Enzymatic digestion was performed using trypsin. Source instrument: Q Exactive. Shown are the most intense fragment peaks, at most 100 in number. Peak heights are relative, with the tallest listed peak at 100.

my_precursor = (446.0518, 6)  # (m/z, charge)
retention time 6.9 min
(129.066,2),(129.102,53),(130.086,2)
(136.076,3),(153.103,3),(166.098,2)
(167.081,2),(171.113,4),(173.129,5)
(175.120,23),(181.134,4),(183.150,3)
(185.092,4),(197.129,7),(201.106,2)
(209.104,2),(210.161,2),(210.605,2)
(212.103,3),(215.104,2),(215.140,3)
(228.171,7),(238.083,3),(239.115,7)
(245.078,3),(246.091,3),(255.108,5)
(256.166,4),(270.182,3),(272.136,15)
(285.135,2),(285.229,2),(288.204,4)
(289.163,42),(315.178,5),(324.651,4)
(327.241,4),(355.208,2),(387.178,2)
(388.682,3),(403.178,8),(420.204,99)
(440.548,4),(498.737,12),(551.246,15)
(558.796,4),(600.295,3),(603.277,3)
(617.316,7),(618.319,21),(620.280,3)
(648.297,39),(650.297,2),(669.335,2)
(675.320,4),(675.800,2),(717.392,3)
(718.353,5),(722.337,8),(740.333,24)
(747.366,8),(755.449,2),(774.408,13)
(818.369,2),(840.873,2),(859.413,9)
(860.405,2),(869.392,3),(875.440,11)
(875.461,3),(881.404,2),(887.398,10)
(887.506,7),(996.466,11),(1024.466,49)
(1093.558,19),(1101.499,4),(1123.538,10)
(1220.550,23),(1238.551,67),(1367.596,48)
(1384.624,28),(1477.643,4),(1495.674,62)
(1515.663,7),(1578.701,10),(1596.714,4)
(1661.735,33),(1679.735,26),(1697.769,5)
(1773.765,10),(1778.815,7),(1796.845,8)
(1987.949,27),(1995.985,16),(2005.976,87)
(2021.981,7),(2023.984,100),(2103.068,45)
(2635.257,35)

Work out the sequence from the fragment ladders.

The uncharged mass of the precursor at m/z 446.0518 (6+) is 2670.267 Da.

Take water plus a proton (19.018) as the start and read the y series from the C-terminus:
y1 175.120: +156.102 = R
y2 289.163: +114.043 = N
y3 420.204: +131.041 = M
y4 551.246: +131.042 = M
y5 648.297: +97.051 = P
y6 747.366: +99.069 = V
y7 875.461: +128.095 = K
Whole peptide (MH+) minus the last y ion: 1795.81 = a stretch that the mass alone does not identify

Reading from the N-terminal end, the b series starts at a proton (1.007):
b2 239.115: +238.108 = possibly H + T (order not shown)
b ion 740.333: +501.218 = a stretch that the mass alone does not identify
b ion 887.398: +147.065 = F
b ion 1024.466: +137.068 = H
b ion 1123.538: +99.072 = V
b ion 1238.551: +115.013 = D
b ion 1367.596: +129.045 = E
b ion 1495.674: +128.078 = Q
b ion 1596.714: +101.040 = T
b ion 1697.769: +101.055 = T
b ion 1796.845: +99.076 = V

From these steps alone: <238.108><501.218>FHVDEQTTVKVPMMNR.

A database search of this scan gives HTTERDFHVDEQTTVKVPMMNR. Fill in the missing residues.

- HT: calculated 238.107, observed 238.108
- TERD: calculated 501.218, observed 501.218
Peptide mass: 2670.264 Da (calculated).

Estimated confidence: 0.99
Peak labels:
2023.984 → b(17)
420.204 → y(3)
2005.976 → b(17)-H2O
1238.551 → b(10)
1495.674 → b(12)
1024.466 → b(8)
1367.596 → b(11)
289.163 → y(2)
648.297 → y(5)
1679.735 → b(14)-H2O
740.333 → b(6)
175.120 → y(1)
1220.550 → b(10)-H2O
1995.985 → a(17)
272.136 → y(2)-NH3
551.246 → y(4)
996.466 → a(8)
1578.701 → b(13)-H2O
887.398 → b(7)
1123.538 → b(9)
859.413 → a(7)
747.366 → y(6)
1796.845 → b(15)
403.178 → y(3)-NH3
228.171 → int VK
1778.815 → b(15)-H2O
197.129 → int VP
239.115 → b(2)
1697.769 → b(14)
327.241 → int VKV
1596.714 → b(13)
1477.643 → b(12)-H2O
324.651 → y(5)++
869.392 → b(7)-H2O
875.461 → y(7)
245.078 → int DE
246.091 → int MN
210.605 → y(3)++
285.135 → int FH
209.104 → b(5)+++
215.104 → int VD
675.800 → b(11)-NH3++
840.873 → b(14)-NH3++